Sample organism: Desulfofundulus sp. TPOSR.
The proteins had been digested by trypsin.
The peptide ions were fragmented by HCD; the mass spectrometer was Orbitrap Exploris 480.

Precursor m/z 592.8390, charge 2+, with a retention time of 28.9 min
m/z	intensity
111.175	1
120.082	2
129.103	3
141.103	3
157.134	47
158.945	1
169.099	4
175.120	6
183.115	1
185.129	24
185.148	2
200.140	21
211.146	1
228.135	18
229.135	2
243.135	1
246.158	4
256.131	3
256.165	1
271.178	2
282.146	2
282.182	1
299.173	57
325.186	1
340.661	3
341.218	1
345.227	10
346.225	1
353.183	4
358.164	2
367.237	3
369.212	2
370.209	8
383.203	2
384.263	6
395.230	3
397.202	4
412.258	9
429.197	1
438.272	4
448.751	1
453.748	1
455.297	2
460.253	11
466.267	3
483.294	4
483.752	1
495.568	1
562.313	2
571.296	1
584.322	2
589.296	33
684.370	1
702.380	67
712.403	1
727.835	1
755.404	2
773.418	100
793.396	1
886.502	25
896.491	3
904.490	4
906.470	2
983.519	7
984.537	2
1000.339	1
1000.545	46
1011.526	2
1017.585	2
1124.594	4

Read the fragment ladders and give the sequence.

The neutral mass calculated from the precursor m/z 592.8390 and charge 2+ is 1183.663 Da.

y series from the C-terminal end, starting value H2O + H+ (19.018):
y1 175.120: +156.102 = R
y2 246.158: +71.038 = A
y3 345.227: +99.069 = V
y4 460.253: +115.026 = D
y5 589.296: +129.043 = E
y6 702.380: +113.084 = L/I
y7 773.418: +71.038 = A
y8 886.502: +113.084 = L/I
y9 1000.545: +114.043 = N
From: last y ion; to: whole peptide (MH+); difference: 184.13 = a gap that fits A + L/I (order open)

Reading the b ions from the N-terminus, with a proton (1.007) as the start:
b2 185.129: +184.122 = a gap that fits A + L/I (order open)
b3 299.173: +114.044 = N
b4 412.258: +113.085 = L/I
b5 483.294: +71.036 = A

Putting the steps together: [184.122 Da]NLALEDVAR. This is not a full sequence. L stands for leucine or isoleucine, which have the same mass.

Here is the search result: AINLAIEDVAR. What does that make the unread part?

AI accounts for the 184.122 gap (calc. 184.121).
Whole peptide: calculated 1183.656 Da, measured 1183.663.

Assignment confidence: firm, 99%
Ion assignments: {"157.134": "a2", "175.120": "y1", "185.129": "b2", "200.140": "internal IN-CO", "228.135": "internal IN", "243.135": "internal IE", "246.158": "y2", "271.178": "a3", "282.146": "b3-NH3", "299.173": "b3", "341.218": "internal INL", "345.227": "y3", "358.164": "internal IED", "384.263": "a4", "395.230": "b4-NH3", "412.258": "b4", "429.197": "internal AIED", "455.297": "a5", "460.253": "y4", "466.267": "b5-NH3", "483.294": "b5", "584.322": "precursor-NH3++", "589.296": "y5", "684.370": "y6-H2O", "702.380": "y6", "755.404": "y7-H2O", "773.418": "y7", "886.502": "y8", "983.519": "y9-NH3", "1000.545": "y9"}